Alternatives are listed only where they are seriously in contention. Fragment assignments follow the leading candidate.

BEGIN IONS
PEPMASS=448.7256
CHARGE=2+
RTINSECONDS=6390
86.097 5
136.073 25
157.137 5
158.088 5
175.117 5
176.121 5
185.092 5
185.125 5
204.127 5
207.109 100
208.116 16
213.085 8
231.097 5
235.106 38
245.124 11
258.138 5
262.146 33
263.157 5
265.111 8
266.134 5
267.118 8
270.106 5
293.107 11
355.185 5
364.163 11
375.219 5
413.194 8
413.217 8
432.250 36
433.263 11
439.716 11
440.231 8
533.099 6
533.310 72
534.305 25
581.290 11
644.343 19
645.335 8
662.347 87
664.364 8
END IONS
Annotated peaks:
  175.117 y1
  262.146 y2
  432.250 y4
  533.310 y5
  662.347 y6
  413.217 y7^2
  235.106 b2
  364.163 b3
  158.088 y1-NH3
  245.124 y2-NH3
  208.116 y4-NH3^2
  644.343 y6-H2O
  645.335 y6-NH3
  207.109 a2
  439.716 precursor-H2O^2
  440.231 precursor-NH3^2
  213.085 internal-ET-H2O
  231.097 internal-ET
  293.107 internal-YE
  86.097 immonium L/I
  136.073 immonium Y
  534.305 y5 M+1
Likeliest peptide: AYETGISR (0.99)
Precursor error: -3.7 ppm | Matched intensity: 82% | Bond coverage: 6 of 7 | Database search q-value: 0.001 | Residues whose order the peaks leave open: G5-I6

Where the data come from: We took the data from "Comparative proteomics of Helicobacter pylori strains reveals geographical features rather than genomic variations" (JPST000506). The sample: organism: Helicobacter pylori. The protease here was trypsin.